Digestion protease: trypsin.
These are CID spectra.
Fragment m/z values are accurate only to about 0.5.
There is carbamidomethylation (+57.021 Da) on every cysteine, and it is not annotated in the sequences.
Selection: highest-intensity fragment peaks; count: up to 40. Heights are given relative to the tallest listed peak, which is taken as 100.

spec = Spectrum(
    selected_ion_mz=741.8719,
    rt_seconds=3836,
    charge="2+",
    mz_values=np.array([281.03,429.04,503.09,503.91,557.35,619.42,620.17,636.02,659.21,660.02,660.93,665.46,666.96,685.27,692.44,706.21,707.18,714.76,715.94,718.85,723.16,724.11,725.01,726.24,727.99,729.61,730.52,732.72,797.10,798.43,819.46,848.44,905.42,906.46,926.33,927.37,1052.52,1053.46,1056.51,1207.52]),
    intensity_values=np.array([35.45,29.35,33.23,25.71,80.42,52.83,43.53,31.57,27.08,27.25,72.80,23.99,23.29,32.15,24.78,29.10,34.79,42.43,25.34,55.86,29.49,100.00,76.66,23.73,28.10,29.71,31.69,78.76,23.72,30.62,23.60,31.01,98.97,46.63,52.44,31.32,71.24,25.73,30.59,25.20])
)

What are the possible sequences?
GEMLFGYQPLATR (almost certain, 99%)

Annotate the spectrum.
- 557.35: y5
- 685.27: y6
- 848.44: y7
- 905.42: y8
- 1052.52: y9
- 798.43: b7
- 926.33: b8
- 1207.52: b11
- 732.72: prec-H2O++
- 906.46: y8 isotope
- 927.37: b8 isotope
- 1053.46: y9 isotope

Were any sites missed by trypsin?
There are none.

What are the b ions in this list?
b7, b8 and b11.

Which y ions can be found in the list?
y5, y6, y7, y8 and y9.